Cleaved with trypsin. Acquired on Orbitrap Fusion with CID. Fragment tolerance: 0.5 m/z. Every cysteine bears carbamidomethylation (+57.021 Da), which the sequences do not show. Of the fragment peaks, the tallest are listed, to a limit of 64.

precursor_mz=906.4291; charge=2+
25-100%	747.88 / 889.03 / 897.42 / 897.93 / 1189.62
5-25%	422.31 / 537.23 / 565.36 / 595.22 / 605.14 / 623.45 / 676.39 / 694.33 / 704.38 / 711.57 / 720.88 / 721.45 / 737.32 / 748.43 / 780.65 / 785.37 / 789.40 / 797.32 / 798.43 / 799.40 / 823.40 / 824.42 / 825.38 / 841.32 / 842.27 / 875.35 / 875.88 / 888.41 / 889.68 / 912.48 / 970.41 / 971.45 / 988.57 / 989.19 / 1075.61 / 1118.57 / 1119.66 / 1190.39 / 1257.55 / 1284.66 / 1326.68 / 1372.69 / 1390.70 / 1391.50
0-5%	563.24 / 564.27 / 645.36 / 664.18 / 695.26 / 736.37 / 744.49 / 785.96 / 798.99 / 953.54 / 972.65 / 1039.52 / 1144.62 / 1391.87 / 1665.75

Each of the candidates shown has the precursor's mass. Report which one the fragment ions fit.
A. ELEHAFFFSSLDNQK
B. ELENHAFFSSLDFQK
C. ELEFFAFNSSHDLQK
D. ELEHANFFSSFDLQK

Choice B, ELENHAFFSSLDFQK. Count of matched b and y ions: 5 for A, 20 for B, 6 for C and 12 for D.

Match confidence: firm, 99%
Fragment ions:
422.31	y_3
537.23	y_4
605.14	b_5-18
676.39	b_6-18
694.33	b_6
695.26	b_6 M+1
720.88	y_12^2
737.32	y_6
785.37	y_13^2
823.40	b_7-18
824.42	y_7
825.38	y_7 M+1
841.32	b_7
842.27	y_14^2
897.42	precursor-18^2
953.54	y_8-18
970.41	b_8-18
971.45	y_8
972.65	y_8 M+1
988.57	b_8
1075.61	b_9
1118.57	y_9
1119.66	y_9 M+1
1144.62	b_10-18
1189.62	y_10
1257.55	b_11-18
1326.68	y_11
1372.69	b_12-18
1390.70	b_12
1391.50	b_12 M+1
1665.75	b_14